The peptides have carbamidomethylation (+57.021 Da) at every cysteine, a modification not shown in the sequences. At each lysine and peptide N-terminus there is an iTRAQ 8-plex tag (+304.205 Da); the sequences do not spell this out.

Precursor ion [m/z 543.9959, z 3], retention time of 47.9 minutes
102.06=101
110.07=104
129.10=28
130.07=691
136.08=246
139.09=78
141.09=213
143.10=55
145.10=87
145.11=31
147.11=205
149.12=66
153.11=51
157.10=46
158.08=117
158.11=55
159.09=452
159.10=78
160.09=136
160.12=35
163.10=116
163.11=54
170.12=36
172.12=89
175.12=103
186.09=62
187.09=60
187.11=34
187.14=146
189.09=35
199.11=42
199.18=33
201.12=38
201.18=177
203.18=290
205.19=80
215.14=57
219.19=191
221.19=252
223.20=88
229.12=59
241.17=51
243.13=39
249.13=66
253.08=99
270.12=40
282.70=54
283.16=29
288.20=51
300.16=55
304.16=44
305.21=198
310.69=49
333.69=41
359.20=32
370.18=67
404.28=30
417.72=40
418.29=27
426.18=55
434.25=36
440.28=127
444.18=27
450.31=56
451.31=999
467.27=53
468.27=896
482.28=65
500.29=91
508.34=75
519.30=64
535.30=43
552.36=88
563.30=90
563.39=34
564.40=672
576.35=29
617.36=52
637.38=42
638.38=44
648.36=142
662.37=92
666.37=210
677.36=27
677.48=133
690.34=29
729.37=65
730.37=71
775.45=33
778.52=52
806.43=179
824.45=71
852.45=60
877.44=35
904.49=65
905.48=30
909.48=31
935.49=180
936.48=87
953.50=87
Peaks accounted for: 451.31 (y1 +K), 564.40 (y2 +L), 282.70 (y2(2+)), 677.48 (y3 +I), 778.52 (y4 +T), 468.27 (b1 +Y), 666.37 (b3 +PT), 852.45 (b4 +W), 953.50 (b5 +T), 648.36 (b3-H2O), 935.49 (b5-H2O), 440.28 (a1), 638.38 (a3), 136.08 (imm(Y)), 159.09 (imm(W)), 305.21 (tag ion)
Candidate peptides: {"YPTWTILK": "99%"}
Matched intensity: 40%
Bonds covered: 6 of 7
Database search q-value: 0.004
Taxon: Penaeus vannamei

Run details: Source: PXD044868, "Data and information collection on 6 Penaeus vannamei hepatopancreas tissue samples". Sample species: Penaeus vannamei. Sample details: material: hepatopancreas; treatment: white spot syndrome virus infection; time: 12 h post infection. Protease for the digest: trypsin. MS used: Q Exactive HF.